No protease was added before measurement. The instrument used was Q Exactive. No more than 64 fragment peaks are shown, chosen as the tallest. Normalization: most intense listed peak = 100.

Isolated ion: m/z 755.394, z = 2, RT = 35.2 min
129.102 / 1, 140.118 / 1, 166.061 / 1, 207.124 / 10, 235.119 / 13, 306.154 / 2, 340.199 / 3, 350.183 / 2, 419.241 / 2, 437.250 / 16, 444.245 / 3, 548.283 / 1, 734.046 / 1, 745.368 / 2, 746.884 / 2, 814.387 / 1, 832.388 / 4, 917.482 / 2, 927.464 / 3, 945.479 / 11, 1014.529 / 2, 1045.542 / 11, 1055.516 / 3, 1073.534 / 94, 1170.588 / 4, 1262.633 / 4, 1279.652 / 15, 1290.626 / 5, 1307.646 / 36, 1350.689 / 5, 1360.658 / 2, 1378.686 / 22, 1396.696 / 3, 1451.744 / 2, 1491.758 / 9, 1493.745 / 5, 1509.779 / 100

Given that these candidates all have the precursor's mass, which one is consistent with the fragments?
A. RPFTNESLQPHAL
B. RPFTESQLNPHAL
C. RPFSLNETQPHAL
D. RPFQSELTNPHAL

A. Counting the matched b and y ions gives 9 for A, 6 for B, 7 for C and 7 for D.

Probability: 99%
Fragment assignments: 207.12 = internal-PH-CO, 235.12 = internal-PH, 306.15 = internal-PHA, 340.20 = y3, 419.24 = y4-H2O, 437.25 = y4, 548.28 = y5-NH3, 745.37 = b6, 746.88 = parent-NH3++, 814.39 = b7-H2O, 832.39 = b7, 917.48 = a8, 927.46 = b8-H2O, 945.48 = b8, 1045.54 = a9, 1073.53 = b9, 1170.59 = b10, 1279.65 = a11, 1290.63 = b11-NH3, 1307.65 = b11, 1350.69 = a12, 1378.69 = b12, 1509.78 = parent